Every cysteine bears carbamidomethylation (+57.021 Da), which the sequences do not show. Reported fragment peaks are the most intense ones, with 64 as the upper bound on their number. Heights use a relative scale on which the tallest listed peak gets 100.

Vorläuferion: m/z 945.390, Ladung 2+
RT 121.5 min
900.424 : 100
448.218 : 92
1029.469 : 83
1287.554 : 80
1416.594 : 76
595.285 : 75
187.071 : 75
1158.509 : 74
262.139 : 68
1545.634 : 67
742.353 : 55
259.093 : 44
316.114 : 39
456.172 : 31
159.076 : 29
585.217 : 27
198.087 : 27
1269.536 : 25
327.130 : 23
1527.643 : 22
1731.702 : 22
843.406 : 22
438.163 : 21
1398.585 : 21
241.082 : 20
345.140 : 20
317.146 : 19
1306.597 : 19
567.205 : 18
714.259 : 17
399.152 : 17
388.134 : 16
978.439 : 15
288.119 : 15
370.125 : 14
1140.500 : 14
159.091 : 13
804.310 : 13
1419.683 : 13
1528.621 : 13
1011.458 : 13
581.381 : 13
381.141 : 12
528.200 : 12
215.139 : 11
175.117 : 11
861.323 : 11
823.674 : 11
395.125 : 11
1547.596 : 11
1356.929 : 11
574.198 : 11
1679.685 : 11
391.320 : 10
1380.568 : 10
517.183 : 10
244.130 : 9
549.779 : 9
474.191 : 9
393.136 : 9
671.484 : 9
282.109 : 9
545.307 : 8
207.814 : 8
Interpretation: GTGEEEEEEGTFFWDK (near certain)
Mods: none
Formula: C83H112N18O33
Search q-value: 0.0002
Protein: Uncharacterized lipoprotein aq_1262 (aq_1262, O67301)
Location: 316-331
Order taken from the database: G1-T2, G3-E4, D15-K16
Annotation: 159.076 = b2, 159.091 = W immonium, 187.071 = internal GE, 198.087 = b3-H2O, 241.082 = internal EE-H2O, 244.130 = y2-H2O, 259.093 = internal EE, 262.139 = y2, 288.119 = internal TGE, 316.114 = internal GEE, 317.146 = a4, 327.130 = b4-H2O, 345.140 = b4, 370.125 = internal EEE-H2O, 388.134 = internal EEE, 448.218 = y3, 456.172 = b5-H2O, 585.217 = b6-H2O, 595.285 = y4, 714.259 = b7-H2O, 742.353 = y5, 843.406 = y6, 900.424 = y7, 1011.458 = y8-H2O, 1029.469 = y8, 1140.500 = y9-H2O, 1158.509 = y9, 1269.536 = y10-H2O, 1287.554 = y10, 1398.585 = y11-H2O, 1416.594 = y11, 1527.643 = y12-H2O, 1528.621 = y12-NH3, 1545.634 = y12, 1731.702 = y14

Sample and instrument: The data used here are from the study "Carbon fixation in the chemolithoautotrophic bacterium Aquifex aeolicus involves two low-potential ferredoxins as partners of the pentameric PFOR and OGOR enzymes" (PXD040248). Taxon: Aquifex aeolicus. Experimental condition: strain: VF5; material: cells; medium: SME mineral medium with thiosulfate under H2/CO2; time: late exponential phase; extract: total protein extract (5% SDS), S-Trap digestion. Peptides were generated by digestion with trypsin. Spectra from Q Exactive, fragmentation method HCD.